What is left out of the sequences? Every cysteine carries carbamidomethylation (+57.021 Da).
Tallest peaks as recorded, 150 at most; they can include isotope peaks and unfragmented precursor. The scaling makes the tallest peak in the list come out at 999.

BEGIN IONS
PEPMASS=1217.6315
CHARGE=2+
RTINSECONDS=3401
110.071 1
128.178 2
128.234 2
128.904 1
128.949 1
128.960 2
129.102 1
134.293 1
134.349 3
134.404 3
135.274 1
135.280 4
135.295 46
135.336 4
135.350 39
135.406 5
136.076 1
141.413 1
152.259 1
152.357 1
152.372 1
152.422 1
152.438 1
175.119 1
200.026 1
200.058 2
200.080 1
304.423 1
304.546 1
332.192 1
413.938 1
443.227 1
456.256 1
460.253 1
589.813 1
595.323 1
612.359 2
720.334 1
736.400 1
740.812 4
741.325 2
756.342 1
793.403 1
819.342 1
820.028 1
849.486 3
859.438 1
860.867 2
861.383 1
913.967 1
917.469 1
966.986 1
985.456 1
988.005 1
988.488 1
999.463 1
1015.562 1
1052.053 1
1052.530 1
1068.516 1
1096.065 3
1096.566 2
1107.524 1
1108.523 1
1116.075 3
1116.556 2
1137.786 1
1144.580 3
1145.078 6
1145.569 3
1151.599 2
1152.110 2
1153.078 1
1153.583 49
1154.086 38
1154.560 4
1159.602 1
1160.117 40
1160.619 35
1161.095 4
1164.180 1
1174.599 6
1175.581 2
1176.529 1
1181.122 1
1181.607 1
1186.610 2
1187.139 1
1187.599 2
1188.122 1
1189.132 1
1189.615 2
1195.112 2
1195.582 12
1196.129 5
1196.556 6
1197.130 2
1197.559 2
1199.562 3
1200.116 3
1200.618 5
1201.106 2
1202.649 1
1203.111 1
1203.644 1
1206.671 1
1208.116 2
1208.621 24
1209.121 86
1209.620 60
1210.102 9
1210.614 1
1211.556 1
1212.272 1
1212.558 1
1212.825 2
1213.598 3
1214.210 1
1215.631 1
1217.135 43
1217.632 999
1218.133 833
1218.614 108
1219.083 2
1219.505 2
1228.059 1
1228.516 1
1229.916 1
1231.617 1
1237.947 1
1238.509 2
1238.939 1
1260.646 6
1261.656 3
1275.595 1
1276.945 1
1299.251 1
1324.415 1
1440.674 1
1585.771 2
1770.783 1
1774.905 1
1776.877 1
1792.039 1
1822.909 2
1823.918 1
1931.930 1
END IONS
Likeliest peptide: N(deam)ALRRPSYTNGPQEIYIQQGK
Reliability: high
PTMs: deamidation on N1; Chemical formula: C106H168N32O34; Monoisotopic mass: 2433.2401 Da; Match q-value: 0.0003; Precursor neutral mass: 2433.248 Da; Residues the ladder does not order: A2-R4, P6-N10, P12-E14, Y16-I17
Explained peaks: y1-H2O 129.102, immonium Y 136.076, y3 332.192, y4-NH3 443.227, b4 456.256, y4 460.253, b5-NH3 595.323, b5 612.359, y6 736.400, b14++ 793.403, y7 849.486, b17++ 988.005, b18++ 1052.053, b19++ 1116.075, b20++ 1144.580, b20++ 13C 1145.078, y20-NH3++ 1151.599, y20-NH3++ 13C 1152.110, y20++ 1160.117, y20++ 13C 1160.619, b10 1174.599, y10-NH3 1186.610, y10 1203.644, prec-H2O++ 1208.621, prec-NH3++ 1209.121, prec-NH3++ 13C 1209.620, b11-H2O 1213.598, prec++ 1217.632, prec++ 13C 1218.133, b11 1231.617, y11 1260.646, y11 13C 1261.656, b14 1585.771, y16 1822.909, y16 13C 1823.918

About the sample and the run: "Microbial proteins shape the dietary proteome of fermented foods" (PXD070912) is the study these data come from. Experimental condition: material: tempeh; extract: SDS lysate, S-Trap tryptic peptides. The proteins underwent trypsin digestion. How were the spectra acquired? On Orbitrap Exploris 480, using HCD.